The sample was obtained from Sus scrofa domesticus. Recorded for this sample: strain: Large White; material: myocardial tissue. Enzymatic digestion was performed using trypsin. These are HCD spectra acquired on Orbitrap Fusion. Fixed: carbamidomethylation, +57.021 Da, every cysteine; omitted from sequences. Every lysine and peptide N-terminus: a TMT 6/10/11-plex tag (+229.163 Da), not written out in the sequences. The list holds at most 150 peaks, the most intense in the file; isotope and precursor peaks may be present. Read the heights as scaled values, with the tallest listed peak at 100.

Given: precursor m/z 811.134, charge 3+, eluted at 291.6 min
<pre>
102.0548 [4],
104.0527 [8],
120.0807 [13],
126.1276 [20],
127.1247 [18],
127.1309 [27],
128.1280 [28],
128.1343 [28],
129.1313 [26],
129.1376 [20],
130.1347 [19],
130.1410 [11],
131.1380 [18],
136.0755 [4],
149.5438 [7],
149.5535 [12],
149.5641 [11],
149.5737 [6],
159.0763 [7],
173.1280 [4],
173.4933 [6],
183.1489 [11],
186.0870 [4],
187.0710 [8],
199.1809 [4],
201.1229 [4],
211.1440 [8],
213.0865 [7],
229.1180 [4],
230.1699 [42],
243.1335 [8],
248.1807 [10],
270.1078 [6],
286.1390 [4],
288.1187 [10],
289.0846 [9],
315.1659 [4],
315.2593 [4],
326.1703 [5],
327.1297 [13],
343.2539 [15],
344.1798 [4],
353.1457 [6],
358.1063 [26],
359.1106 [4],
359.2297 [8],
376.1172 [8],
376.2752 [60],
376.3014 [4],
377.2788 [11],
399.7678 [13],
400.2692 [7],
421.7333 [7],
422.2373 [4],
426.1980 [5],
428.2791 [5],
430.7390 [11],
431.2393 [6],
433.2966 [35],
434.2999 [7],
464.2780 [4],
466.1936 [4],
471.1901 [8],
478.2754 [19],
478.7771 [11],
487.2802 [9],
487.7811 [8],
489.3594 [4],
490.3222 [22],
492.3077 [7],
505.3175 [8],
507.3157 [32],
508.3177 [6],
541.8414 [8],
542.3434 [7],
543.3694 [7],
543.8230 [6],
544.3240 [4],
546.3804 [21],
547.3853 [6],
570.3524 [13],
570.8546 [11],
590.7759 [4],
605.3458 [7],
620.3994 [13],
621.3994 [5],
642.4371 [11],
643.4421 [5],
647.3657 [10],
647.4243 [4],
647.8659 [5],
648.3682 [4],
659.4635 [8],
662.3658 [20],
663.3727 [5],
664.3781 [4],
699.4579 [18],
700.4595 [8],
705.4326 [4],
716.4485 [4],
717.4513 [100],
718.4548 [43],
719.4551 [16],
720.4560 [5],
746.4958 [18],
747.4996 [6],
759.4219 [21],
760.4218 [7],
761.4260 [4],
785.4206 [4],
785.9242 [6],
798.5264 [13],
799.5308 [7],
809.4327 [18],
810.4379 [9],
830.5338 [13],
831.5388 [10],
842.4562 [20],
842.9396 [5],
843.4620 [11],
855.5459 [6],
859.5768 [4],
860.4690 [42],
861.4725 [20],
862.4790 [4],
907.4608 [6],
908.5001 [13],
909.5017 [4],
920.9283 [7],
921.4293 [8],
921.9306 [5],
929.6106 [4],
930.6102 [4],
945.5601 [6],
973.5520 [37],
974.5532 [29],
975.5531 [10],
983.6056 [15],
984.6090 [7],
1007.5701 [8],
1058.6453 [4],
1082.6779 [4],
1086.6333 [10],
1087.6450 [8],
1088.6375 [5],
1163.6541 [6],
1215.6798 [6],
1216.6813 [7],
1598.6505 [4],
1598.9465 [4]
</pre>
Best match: IFPGDTILETGEVIPLMK - confident, 99%
Mods: only the fixed ones
Intensity explained: 54%
Bonds covered: 14 of 17
Measured neutral mass: 2430.380 Da
Peak identities: 717.4513 = y4 | 376.2752 = y1 | 718.4548 = y4 iso1 | 860.4690 = b6 | 230.1699 = intact tag | 973.5520 = b7 | 507.3157 = y2 | 974.5532 = b7 iso1 | 128.1280 = reporter | 128.1343 = reporter | 127.1309 = reporter | 129.1313 = reporter | 490.3222 = b2 | 759.4219 = b5 | 842.4562 = b6-18 | 861.4725 = b6 iso1 | 126.1276 = reporter | 129.1376 = reporter | 130.1347 = reporter | 131.1380 = reporter | 127.1247 = reporter | 719.4551 = y4 iso2 | 343.2539 = b1 | 620.3994 = y3 | 830.5338 = y5 | 120.0807 = Imm-F | 130.1410 = reporter | 377.2788 = y1 iso1 | 843.4620 = b6-18 iso1 | 288.1187 = internal-ETG | 831.5388 = y5 iso1 | 1086.6333 = b8 | 975.5531 = b7 iso2 | 104.0527 = Imm-M | 359.2297 = y4(2+) | 1087.6450 = b8 iso1 | 1216.6813 = b9 iso1 | 760.4218 = b5 iso1 | 508.3177 = y2 iso1 | 1215.6798 = b9 | 270.1078 = internal-PGD | 945.5601 = a7 | 621.3994 = y3 iso1 | 326.1703 = internal-LET-18 | 720.4560 = y4 iso3 | 929.6106 = y6 | 315.2593 = a1 | 286.1390 = internal-GEV | 862.4790 = b6 iso2 | 344.1798 = internal-LET | 761.4260 = b5 iso2 | 1058.6453 = y7 | 102.0548 = Imm-E
Looks chimeric with: ITVVGVGQVGMACAISILGK/3 at m/z 811.14, with 433.2966 = y2 | 543.3694 = b3 | 546.3804 = y3 | 642.4371 = b4 | 659.4635 = y4 | 699.4579 = b5 | 746.4958 = y5 | 798.5264 = b6 | 855.5459 = b7 | 859.5768 = y6 | 930.6102 = y7 | 983.6056 = b8 | 1082.6779 = b9